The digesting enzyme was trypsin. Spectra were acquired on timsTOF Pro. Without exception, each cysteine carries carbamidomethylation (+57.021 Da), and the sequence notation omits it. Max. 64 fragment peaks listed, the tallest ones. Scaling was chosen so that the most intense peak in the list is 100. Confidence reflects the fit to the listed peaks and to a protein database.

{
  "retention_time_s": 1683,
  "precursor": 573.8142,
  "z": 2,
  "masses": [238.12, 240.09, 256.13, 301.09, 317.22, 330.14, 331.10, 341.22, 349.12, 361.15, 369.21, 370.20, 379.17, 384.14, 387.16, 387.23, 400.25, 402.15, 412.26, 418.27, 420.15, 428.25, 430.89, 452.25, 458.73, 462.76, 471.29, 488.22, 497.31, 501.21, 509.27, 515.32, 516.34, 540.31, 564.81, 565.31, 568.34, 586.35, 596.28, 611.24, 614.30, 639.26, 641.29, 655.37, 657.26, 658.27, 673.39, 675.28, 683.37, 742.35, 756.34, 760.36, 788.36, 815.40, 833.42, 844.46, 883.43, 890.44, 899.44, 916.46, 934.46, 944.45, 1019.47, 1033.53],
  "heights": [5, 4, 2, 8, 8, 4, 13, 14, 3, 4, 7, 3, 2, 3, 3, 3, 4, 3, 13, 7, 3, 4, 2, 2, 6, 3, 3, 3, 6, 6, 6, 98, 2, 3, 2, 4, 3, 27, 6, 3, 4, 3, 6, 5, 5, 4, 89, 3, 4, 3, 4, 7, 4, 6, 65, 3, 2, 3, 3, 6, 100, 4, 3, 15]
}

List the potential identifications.
#1 LVTCSAPTGIK (confidence 0.99)

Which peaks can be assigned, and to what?
y3	317.22
y4	418.27
y5	515.32
y6	586.35
y7	673.39
y8	833.42
y9	934.46
y10	1033.53
y4-H2O	400.25
y5-H2O	497.31
y6-H2O	568.34
y7-H2O	655.37
y8-H2O	815.40
y9-H2O	916.46
y9-H2O++	458.73
b6-H2O	614.30
precursor-H2O++	564.81
int(SAP-H2O)	238.12
int(SAP)	256.13
int(TCS-H2O)	331.10
int(TCS)	349.12
int(VTC)	361.15
int(PTGI)	369.21
int(TCSA)	420.15

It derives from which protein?
Beta-2-glycoprotein 1 (APOH, C0H7U1, Salmo salar), residues 204 to 214; number of other genes with the same peptide: 1.

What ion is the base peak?
That peak, m/z 934.46, is y9: the last 9 residues (TCSAPTGIK), charge 1+.

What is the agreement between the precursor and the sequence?
Expected m/z 573.8130; deviation +2.1 ppm.

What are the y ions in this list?
y3, y4, y5, y6, y7, y8, y9 and y10.